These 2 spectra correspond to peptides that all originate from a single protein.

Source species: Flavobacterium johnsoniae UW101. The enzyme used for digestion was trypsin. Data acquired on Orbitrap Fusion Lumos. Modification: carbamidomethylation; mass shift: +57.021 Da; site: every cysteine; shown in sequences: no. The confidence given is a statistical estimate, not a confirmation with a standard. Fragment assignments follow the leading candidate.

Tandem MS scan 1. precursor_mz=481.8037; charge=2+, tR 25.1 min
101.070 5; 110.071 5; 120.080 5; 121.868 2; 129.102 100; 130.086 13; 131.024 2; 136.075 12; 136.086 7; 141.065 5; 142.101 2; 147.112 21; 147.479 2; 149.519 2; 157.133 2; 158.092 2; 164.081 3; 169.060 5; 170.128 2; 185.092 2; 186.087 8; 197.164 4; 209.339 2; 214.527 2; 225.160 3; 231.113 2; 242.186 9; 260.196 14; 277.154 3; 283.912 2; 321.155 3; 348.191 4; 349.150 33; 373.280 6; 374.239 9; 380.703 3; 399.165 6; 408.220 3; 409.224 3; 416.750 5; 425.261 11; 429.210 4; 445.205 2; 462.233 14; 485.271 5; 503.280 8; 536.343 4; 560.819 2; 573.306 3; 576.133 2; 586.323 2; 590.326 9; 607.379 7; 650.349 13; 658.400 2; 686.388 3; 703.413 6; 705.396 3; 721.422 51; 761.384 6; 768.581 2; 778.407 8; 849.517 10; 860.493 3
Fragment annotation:
y1 +K: 147.11
y2 +I: 260.20
y3 +I: 373.28
y4 +Y: 536.34
y5 +A: 607.38
y6 +N: 721.42
y7 +K: 849.52
y7^2: 425.26
b2 +LK: 242.19
b5 +NAY: 590.33
b6 +I: 703.41
y1-H2O: 129.10
y1-NH3: 130.09
y7-NH3^2: 416.75
b2-NH3: 225.16
b5-NH3: 573.31
b6-NH3: 686.39
int AYI: 348.19
int NAY: 349.15
int NAYI: 462.23
immonium Y: 136.08
What it could be:
* LKNAYIIK | 99%
Another precursor seems to contribute: ANQFEGGIK/2 at m/z 482.25, with b2 186.09, y4 374.24, y5 503.28, y6 650.35, y7 778.41

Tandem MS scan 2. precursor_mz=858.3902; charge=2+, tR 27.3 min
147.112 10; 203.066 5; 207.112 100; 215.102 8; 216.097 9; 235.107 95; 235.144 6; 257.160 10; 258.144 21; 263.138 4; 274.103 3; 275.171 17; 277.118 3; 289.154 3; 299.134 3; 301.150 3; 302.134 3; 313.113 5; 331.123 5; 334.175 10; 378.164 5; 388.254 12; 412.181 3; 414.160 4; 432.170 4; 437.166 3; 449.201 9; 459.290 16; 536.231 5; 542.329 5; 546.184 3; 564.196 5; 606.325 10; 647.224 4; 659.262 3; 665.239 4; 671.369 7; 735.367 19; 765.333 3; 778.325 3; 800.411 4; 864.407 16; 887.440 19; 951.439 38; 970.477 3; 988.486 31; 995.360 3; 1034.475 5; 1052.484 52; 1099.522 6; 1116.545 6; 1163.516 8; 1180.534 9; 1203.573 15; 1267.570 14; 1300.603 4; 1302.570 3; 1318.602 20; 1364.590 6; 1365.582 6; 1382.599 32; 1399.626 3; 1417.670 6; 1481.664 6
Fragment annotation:
y1 +K: 147.11
y2 +Q: 275.17
y3 +I: 388.25
y4 +A: 459.29
y5 +M[+15.9949]: 606.33
y6 +E: 735.37
y7 +E: 864.41
y8 +S: 951.44
y9 +T: 1052.48
y10 +Q: 1180.53
y11 +S: 1267.57
y12 +D: 1382.60
y13 +V: 1481.66
b2 +AY: 235.11
b3 +V: 334.18
b4 +D: 449.20
b5 +S: 536.23
b7 +QT: 765.33
y2-H2O: 257.16
y2-NH3: 258.14
y5-CH4SO: 542.33
y6-CH4SO: 671.37
y7-CH4SO: 800.41
y8-CH4SO: 887.44
y9-CH4SO: 988.49
y9-H2O: 1034.48
y10-CH4SO: 1116.55
y10-NH3: 1163.52
y11-CH4SO: 1203.57
y12-CH4SO: 1318.60
y12-H2O: 1364.59
y12-NH3: 1365.58
y13-CH4SO: 1417.67
a2: 207.11
int DS: 203.07
int VD: 215.10
int SQ: 216.10
int YV-CO: 235.14
int YV: 263.14
int VDS: 302.13
int DSQ-H2O: 313.11
int DSQ: 331.12
int YVD: 378.16
int DSQT: 432.17
What it could be:
* AYVDSQTSEEM[+15.9949]AIQK | 99%

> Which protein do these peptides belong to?
Glutamine--tRNA ligase (Fjoh_1012, A5FL79).

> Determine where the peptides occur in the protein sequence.
AYVDSQTSEEMAIQK (119-133), LKNAYIIK (414-421).

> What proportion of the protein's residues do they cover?
23 of 705 amino acid residues (3%).